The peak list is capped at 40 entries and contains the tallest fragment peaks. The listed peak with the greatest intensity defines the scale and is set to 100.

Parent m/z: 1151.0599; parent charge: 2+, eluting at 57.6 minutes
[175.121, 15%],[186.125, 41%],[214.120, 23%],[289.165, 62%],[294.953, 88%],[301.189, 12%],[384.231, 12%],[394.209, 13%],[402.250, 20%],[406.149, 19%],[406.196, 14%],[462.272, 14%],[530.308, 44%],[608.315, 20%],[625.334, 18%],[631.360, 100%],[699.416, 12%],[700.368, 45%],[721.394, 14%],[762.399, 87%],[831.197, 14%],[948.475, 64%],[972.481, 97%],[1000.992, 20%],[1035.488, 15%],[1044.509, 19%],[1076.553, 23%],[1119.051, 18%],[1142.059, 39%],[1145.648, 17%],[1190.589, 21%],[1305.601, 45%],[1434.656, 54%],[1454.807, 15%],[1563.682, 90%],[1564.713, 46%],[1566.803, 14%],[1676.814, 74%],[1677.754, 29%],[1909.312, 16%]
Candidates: {"NVSGPGLLEEDNQWMTQINR": 0.99}
Elemental formula: C97H153N29O34S | Intensity explained: 72% | Bond coverage: 16 of 19 | Measured neutral mass: 2300.105 Da | Stretches of unproven order: N1-V2, P5-L7
What each peak is:
631.360 → y5
972.481 → y16++
1563.682 → y12
762.399 → y6
1676.814 → y13
948.475 → y7
289.165 → y2
1434.656 → y11
1305.601 → y10
530.308 → y4
186.125 → a2
1142.059 → parent-H2O++
1076.553 → y8
214.120 → b2
1190.589 → y9
1000.992 → y17++
402.250 → y3
608.315 → b7-NH3
1044.509 → y18++
625.334 → b7
175.121 → y1
1035.488 → y18-H2O++
721.394 → b8-NH3

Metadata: The biological material was derived from Homo sapiens. Note that fragmentation was by HCD.